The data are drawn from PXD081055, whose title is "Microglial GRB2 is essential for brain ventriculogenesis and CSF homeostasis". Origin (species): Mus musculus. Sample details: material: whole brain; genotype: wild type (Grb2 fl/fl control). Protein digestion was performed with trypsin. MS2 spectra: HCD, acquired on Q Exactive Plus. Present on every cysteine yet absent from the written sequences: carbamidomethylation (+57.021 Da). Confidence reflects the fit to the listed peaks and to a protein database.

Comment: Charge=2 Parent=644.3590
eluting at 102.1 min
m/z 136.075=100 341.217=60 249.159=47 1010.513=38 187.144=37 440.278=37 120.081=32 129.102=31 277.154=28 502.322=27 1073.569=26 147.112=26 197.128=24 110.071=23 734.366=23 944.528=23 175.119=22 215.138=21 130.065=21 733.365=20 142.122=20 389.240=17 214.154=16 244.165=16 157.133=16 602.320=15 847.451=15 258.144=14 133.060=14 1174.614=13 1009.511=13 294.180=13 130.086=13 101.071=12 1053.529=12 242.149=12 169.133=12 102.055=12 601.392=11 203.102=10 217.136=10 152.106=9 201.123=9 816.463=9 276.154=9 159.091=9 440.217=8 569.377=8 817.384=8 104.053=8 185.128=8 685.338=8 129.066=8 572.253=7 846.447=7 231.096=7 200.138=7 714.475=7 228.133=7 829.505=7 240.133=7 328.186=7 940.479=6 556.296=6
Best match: LTEDDLVLLEK 99%
Formula: C57H98N12O21; Precursor error: +5.0 ppm; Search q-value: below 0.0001; Organism: Mus musculus
Explained peaks: 187.144 (a2), 129.102 (y1-H2O), 502.322 (y4), 1073.569 (y9), 147.112 (y1), 197.128 (b2-H2O), 944.528 (y8), 215.138 (b2), 389.240 (y3), 258.144 (y2-H2O), 1174.614 (y10), 130.086 (y1-NH3), 102.055 (imm(E)), 601.392 (y5), 276.154 (y2), 714.475 (y6), 829.505 (y7), 328.186 (internal-DLV)